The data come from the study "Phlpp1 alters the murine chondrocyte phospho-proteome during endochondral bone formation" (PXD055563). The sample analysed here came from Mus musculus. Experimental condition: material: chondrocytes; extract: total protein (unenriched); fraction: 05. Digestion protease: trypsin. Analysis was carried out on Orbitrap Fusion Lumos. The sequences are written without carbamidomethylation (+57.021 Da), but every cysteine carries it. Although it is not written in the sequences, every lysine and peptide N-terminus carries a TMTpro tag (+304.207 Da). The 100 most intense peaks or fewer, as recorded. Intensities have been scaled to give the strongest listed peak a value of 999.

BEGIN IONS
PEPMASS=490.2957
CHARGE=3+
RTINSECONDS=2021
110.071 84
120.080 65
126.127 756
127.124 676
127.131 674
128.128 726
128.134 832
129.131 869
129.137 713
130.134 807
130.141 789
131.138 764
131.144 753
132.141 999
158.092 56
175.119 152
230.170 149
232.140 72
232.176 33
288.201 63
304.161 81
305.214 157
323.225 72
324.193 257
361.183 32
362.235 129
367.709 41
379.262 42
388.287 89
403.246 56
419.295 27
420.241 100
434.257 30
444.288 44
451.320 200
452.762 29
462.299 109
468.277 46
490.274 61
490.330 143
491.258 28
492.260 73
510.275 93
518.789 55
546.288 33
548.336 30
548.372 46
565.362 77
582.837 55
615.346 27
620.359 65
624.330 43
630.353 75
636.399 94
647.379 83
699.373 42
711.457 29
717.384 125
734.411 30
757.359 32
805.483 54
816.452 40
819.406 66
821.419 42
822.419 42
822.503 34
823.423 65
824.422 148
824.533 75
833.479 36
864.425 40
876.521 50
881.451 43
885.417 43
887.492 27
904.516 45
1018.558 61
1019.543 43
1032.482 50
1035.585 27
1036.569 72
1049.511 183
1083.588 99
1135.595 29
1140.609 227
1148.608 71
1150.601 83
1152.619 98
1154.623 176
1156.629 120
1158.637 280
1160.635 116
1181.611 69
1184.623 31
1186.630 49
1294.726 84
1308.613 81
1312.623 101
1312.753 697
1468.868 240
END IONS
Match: RADSVANK
Match confidence: 99%
Not ruled out: none found
Chemical formula: C50[13C]14H111N15[15N]4O19 | Calculated monoisotopic mass: 1467.8655 Da | Precursor mass error: -0.1 ppm | Cleavages seen: 5 of 7 | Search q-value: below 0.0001 | Precursor neutral mass: 1467.865 Da
Fragment annotation: 451.320 (y1); 565.362 (y2); 636.399 (y3); 822.503 (y5); 647.379 (b3); 324.193 (b3(2+)); 734.411 (b4); 367.709 (b4(2+)); 833.479 (b5); 904.516 (b6); 452.762 (b6(2+)); 1018.558 (b7); 548.336 (y2-NH3); 630.353 (b3-NH3); 717.384 (b4-NH3); 816.452 (b5-NH3); 887.492 (b6-NH3); 805.483 (a5); 876.521 (a6); 1468.868 (parent); 305.214 (intact tag); 126.127 (reporter); 127.124 (reporter); 127.131 (reporter); 128.128 (reporter); 128.134 (reporter); 129.131 (reporter); 129.137 (reporter); 130.134 (reporter); 130.141 (reporter); 131.138 (reporter); 131.144 (reporter); 132.141 (reporter)